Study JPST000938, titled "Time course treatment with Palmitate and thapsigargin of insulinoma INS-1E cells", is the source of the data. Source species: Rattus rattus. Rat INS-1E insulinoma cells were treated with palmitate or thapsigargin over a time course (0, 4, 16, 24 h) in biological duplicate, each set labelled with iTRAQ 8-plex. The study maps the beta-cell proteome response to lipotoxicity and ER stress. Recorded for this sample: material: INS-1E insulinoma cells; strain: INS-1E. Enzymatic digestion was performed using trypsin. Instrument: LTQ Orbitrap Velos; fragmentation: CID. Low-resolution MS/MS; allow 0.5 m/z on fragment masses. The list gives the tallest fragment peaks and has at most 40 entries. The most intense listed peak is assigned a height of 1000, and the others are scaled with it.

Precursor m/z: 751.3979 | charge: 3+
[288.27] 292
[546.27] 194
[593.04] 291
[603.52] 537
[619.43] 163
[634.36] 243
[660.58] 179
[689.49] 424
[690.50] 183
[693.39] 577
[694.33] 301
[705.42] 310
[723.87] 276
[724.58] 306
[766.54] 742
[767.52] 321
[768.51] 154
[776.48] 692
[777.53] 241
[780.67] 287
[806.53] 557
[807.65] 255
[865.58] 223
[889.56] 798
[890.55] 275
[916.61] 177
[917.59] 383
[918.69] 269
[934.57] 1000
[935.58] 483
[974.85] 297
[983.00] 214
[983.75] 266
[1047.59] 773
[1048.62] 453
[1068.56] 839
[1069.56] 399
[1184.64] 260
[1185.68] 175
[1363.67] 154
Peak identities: no assignments
Ranked matches: not identified